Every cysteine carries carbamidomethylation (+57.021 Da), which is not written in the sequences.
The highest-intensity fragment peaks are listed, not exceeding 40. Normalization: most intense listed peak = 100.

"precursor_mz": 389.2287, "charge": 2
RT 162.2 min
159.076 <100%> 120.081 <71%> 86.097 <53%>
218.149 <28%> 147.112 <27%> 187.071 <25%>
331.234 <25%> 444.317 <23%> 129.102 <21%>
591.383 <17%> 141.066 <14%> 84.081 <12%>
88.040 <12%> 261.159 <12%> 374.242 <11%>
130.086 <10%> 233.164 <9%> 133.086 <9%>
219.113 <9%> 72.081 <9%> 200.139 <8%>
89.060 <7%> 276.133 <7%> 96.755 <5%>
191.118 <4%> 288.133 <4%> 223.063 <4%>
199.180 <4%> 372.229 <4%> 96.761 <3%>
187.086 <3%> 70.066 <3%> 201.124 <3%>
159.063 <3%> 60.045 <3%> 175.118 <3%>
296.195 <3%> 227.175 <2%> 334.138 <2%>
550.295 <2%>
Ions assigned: 84.081 -> imm. K-NH3 | 86.097 -> imm. L/I | 88.040 -> a1 | 120.081 -> imm. F | 129.102 -> y1-H2O | 130.086 -> y1-NH3 | 147.112 -> y1 | 159.076 -> a2 | 187.071 -> b2 | 191.118 -> internal AF-CO | 199.180 -> internal LL-CO | 200.139 -> y2-H2O | 201.124 -> y2-NH3 | 218.149 -> y2 | 219.113 -> internal AF | 227.175 -> internal LL | 233.164 -> internal FL-CO | 261.159 -> internal FL | 296.195 -> y5(2+) | 331.234 -> y3 | 334.138 -> b3 | 374.242 -> internal FLL | 444.317 -> y4 | 591.383 -> y5
Ranked matches:
- DAFLLAK - 99%
Modifications: none; Calculated monoisotopic mass: 776.4432 Da; Error: -0.5 ppm; Share of listed intensity explained: 86%; Bond coverage: 5 of 6; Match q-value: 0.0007; From protein: AAA+ ATPase domain-containing protein (TRIADDRAFT_49668, B3RLD8); Position in protein: 235-241; Stretches of unproven order: D1-A2

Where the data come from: This one is from Trichoplax sp. H2. Sample conditions: material: whole animals. Protein cleavage by trypsin. Setup: Q Exactive, HCD.